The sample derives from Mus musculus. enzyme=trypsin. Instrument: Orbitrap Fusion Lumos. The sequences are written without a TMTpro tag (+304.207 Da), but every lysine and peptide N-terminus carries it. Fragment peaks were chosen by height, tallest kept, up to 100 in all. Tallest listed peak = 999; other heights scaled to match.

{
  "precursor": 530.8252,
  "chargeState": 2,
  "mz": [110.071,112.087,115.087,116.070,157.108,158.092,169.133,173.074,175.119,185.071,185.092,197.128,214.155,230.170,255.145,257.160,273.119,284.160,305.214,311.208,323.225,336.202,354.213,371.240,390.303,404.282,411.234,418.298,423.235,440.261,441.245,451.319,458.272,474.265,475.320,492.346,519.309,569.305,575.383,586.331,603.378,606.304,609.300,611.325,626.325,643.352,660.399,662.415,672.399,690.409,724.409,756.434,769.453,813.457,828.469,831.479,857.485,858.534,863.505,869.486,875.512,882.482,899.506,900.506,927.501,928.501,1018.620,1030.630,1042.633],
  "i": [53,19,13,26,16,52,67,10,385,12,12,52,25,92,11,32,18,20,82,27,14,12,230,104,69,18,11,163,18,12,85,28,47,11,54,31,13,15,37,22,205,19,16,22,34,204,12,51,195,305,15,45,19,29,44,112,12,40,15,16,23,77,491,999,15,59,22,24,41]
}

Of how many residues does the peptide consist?
7 residues.

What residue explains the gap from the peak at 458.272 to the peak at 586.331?
The step is 128.059; glutamine (Q) has residue mass 128.059 and matches it.

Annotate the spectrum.
112.09 -> imm(R-NH3), 157.11 -> y1-H2O, 158.09 -> y1-NH3, 169.13 -> internal PV-CO, 175.12 -> y1, 185.09 -> internal SP, 197.13 -> internal PV, 257.16 -> y2-NH3, 273.12 -> internal GQS, 284.16 -> internal SPV, 305.21 -> tag ion, 354.21 -> y3-NH3, 371.24 -> y3, 390.30 -> a1, 418.30 -> b1, 440.26 -> y4-H2O, 441.25 -> y4-NH3, 458.27 -> y4, 475.32 -> b2, 569.31 -> y5-NH3, 575.38 -> a3, 586.33 -> y5, 603.38 -> b3, 626.33 -> y6-NH3, 643.35 -> y6, 662.42 -> a4, 672.40 -> b4-H2O, 690.41 -> b4, 769.45 -> b5-H2O

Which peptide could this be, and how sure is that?
1. IGQSPVR [confident, 99%]